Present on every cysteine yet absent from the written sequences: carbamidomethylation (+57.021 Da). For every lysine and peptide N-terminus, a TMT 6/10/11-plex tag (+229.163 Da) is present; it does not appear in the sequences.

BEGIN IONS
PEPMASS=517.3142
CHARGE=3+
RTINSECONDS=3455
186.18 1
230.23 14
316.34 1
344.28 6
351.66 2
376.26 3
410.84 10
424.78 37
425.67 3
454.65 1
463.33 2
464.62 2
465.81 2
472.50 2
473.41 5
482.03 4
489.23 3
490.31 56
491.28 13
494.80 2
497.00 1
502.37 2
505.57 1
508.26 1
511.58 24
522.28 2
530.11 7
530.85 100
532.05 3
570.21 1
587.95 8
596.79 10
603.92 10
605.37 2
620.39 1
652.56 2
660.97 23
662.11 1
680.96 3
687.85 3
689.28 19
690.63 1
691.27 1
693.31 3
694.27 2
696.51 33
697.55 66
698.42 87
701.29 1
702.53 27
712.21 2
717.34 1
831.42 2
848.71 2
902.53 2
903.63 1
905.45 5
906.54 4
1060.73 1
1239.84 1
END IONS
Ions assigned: 376.26 y1 +K | 490.31 y2 +N | 702.53 y4 +PD | 603.92 y6 2+ +FK | 344.28 b1 +N | 424.78 b3 2+ +FK | 587.95 b6 2+ +PDN | 511.58 parent-H2O 3+
What it could be:
1) NFKPDNK 99%
Modifications: only the fixed ones
Elemental formula: C62[13C]12H119N14[15N]3O18
Monoisotopic mass: 1548.9233 Da
Matched intensity: 27%
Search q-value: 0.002
Protein: Cullin 1 (PAPYR_2292, A0ABQ8UQZ9)
Residues: 755-761
Species: Paratrimastix pyriformis
Measured neutral mass: 1548.921 Da
Order not fixed by the main ion series: F2-K3, P4-D5

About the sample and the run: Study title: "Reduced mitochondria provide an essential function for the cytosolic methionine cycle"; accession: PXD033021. Sample source (organism): Paratrimastix pyriformis. Sample details: material: cells; tmt channels: differential centrifugation subcellular fractions (LOPIT). Digestion was done with trypsin. Mass spectrometer Orbitrap Fusion, fragmentation CID. Expect fragment mass errors of up to 0.5 m/z.